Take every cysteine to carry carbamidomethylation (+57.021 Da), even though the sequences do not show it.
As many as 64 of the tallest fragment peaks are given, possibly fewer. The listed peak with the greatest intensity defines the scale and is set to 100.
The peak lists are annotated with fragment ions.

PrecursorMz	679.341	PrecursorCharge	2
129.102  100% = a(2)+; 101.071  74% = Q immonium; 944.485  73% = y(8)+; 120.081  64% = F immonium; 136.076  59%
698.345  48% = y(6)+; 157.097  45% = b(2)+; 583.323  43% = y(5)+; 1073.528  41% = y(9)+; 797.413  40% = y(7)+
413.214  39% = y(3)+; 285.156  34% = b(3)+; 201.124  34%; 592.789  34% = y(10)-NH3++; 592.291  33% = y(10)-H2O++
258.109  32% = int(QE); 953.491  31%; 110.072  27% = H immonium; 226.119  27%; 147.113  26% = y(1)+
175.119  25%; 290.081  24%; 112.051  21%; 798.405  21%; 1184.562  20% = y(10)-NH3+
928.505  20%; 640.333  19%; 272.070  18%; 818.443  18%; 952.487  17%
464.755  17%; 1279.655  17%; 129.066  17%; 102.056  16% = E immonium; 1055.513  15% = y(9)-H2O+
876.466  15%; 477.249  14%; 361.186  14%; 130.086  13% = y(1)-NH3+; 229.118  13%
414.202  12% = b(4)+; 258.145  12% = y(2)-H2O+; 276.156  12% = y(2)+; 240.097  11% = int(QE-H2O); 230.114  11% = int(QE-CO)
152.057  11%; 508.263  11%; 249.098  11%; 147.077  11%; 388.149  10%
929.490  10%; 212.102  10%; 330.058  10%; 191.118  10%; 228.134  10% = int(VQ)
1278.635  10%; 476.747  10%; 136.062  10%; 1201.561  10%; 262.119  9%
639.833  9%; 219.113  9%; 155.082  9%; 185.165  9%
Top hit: GVQEFVDGLHEK
Estimated confidence: 99%
Modified residues: none
Calculated mass: 1356.6674 Da
Share of listed intensity explained: 59%
Cleavages seen: 9 of 11
Protein: Protein TASOR (TASOR, Q9UK61)
Location: 1073-1084
Species: Homo sapiens
Measured neutral mass: 1356.667 Da

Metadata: Sample species: Homo sapiens. The sample: run type: fraction series; strain: Hep3B; material: cells; health: hepatocellular carcinoma; method: Q Exactive, data-dependent LC-MS/MS; fraction: fraction 3. Fragmentation mode: HCD.